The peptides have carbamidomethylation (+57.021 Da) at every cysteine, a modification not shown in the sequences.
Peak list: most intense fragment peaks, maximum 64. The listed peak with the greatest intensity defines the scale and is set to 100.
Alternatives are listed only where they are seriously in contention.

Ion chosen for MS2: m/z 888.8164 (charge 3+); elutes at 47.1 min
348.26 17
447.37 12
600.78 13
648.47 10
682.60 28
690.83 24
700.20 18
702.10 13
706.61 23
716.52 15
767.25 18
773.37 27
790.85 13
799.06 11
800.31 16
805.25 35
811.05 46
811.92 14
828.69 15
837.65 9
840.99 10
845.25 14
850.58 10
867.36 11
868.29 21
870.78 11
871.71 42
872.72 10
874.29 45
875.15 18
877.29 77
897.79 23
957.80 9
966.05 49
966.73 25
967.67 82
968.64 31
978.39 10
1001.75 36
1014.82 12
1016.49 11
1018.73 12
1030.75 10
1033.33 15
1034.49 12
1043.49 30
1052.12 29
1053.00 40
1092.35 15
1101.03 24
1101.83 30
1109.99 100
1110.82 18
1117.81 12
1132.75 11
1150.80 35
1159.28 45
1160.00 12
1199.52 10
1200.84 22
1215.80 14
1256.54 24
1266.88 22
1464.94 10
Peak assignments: 1200.84 y11, 700.20 y13^2, 799.06 y15^2, 966.05 y18^2, 1001.75 y19^2, 1052.12 y20^2, 702.10 y20^3, 1109.99 y21^2, 1159.28 y22^2, 1215.80 y23^2, 811.05 y23^3, 348.26 b3, 447.37 b4, 1266.88 b12, 1464.94 b14, 716.52 b7-H2O, 1132.75 b22-H2O^2, 682.60 y6 or b13^2, 773.37 y22^3 or b15-NH3^2, 870.78 y8 or b8, 967.67 y9 or b9
Leading candidate: AYLVDTAK(+8)PTPTPTPK(+8)PSTPTTNNK(+8)
Confidence: 0.99
Other possibilities: -
Mods: a heavy SILAC label on K8, a heavy SILAC label on K16 and a heavy SILAC label on K25
Elemental formula: C99[13C]18H190N24[15N]6O39
Calculated monoisotopic mass: 2663.4232 Da
Intensity explained: 42%
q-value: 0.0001
Measured neutral mass: 2663.427 Da
Order not fixed by the main ion series: A1-Y2, K8-T10, P11-T12, P13-T14, P15-K25

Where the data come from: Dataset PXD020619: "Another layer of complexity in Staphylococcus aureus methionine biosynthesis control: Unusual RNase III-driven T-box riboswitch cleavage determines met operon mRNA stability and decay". Organism of origin: Staphylococcus aureus subsp. aureus str. Newman. Peptides were generated by digestion with trypsin. MS2 fragmentation method: CID. Fragments were measured at unit resolution, so match them within 0.5 m/z.